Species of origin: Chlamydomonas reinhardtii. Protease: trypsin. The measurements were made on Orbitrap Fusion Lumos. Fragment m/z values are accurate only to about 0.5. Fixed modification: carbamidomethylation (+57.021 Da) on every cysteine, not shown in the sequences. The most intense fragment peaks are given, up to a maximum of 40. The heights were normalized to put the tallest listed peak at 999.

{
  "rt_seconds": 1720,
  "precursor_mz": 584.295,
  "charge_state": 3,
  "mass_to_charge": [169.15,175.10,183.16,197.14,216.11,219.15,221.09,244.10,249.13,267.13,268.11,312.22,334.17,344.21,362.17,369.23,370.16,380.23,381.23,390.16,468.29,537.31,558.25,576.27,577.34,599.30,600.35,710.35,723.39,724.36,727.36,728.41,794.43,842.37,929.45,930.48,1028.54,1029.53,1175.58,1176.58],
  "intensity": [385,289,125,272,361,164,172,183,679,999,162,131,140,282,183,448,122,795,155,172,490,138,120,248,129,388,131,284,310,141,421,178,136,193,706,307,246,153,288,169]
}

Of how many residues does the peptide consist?
Peptide length = 15 residues.

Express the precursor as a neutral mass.
Evaluating 3 × (m/z − 1.00728) gives 1749.863 Da.

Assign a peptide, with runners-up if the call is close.
EHIPVFVSDQMVGHR (confidence 99%)

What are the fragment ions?
175.10 = y1, 249.13 = b2-H2O, 267.13 = b2, 312.22 = y2, 362.17 = b3-H2O or b6++, 369.23 = y3, 370.16 = y3 isotope, 380.23 = b3, 381.23 = b3 isotope, 468.29 = y4, 558.25 = b5-H2O, 576.27 = b5, 599.30 = y5, 600.35 = y5 isotope, 710.35 = y6-NH3, 723.39 = b6, 724.36 = b6 isotope, 727.36 = y6, 728.41 = y6 isotope, 842.37 = y7, 929.45 = y8, 930.48 = y8 isotope, 1028.54 = y9, 1029.53 = y9 isotope, 1175.58 = y10, 1176.58 = y10 isotope

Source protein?
Small ribosomal subunit protein uS19c (rps19, P59776), residues 56 to 70.